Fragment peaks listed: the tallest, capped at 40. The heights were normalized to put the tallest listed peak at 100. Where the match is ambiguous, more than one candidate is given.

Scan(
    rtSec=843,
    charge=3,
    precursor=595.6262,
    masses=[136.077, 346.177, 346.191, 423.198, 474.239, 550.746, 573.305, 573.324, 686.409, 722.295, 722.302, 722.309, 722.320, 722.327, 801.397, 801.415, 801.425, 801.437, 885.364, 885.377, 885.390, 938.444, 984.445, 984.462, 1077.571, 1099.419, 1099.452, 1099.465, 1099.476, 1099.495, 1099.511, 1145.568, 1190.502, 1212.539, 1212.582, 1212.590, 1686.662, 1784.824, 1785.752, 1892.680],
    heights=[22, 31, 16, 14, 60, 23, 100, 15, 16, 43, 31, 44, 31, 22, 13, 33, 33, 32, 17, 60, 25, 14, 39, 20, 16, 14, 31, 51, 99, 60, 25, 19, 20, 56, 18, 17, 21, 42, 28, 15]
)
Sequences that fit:
#1 YARSEDYVDIVQGNR | very high, 99%
Matched intensity: 39% | Backbone bonds with an ion: 7 of 14 | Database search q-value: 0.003 | Taxon: Homo sapiens | Observed mass: 1783.857 Da | Order taken from the database: Y1-D6, G13-R15
Identified fragments:
m/z 346.177: y3 +GNR
m/z 474.239: y4 +Q
m/z 573.305: y5 +V
m/z 801.425: y7 +DI
m/z 722.309: b6
m/z 885.377: b7 +Y
m/z 984.445: b8 +V
m/z 1099.465: b9 +D
m/z 1212.539: b10 +I
m/z 136.077: imm Y

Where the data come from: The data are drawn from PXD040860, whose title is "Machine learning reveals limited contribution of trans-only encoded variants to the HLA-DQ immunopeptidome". Sample: Homo sapiens. Recorded for this sample: run type: fraction series; material: HLA-homozygous B lymphoblastoid cells; medium: RPMI with 15% fetal bovine serum and sodium pyruvate; extract: HLA-DQ-bound peptides (SPVL3 antibody affinity eluate); fraction: RP-HPLC fraction 19. Undigested sample; no protease applied. MS/MS acquired on TripleTOF 5600.